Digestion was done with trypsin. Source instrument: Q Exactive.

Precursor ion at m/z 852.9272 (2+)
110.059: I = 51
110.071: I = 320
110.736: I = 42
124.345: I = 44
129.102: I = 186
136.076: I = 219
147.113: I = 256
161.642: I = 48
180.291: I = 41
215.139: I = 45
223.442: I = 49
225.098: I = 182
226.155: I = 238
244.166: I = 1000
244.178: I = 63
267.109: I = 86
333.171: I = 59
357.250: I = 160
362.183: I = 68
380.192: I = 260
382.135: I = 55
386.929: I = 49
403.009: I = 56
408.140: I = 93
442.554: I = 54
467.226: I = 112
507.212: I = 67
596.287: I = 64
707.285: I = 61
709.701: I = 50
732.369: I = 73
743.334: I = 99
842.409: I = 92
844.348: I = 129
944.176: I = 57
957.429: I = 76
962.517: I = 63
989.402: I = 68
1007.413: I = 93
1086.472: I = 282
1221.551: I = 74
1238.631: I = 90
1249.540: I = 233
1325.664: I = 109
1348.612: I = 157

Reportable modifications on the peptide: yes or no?
No modification to report.

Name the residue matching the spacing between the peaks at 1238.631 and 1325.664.
Observed 87.033, residue mass 87.032, matched to serine (S).

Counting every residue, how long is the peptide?
Peptide length = 14 residues.

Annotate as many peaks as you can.
y1 = 147.11, y2 = 244.17, y3 = 357.25, y8 = 962.52, y10 = 1238.63, y11 = 1325.66, b3 = 380.19, b4 = 467.23, b6 = 743.33, b7 = 842.41, b8 = 957.43, b9 = 1086.47, b10 = 1249.54, b11 = 1348.61, y1-H2O = 129.10, y2-H2O = 226.16, b3-H2O = 362.18, b5-H2O = 596.29, a2 = 215.14, a10 = 1221.55, internal HS = 225.10, internal EH = 267.11, internal DEY = 408.14, internal VDEY = 507.21, immonium H = 110.07, immonium Y = 136.08

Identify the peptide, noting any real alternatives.
IEHSFEVDEYVLPK (confidence 99%)

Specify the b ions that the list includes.
b3, b4, b6, b7, b8, b9, b10 and b11.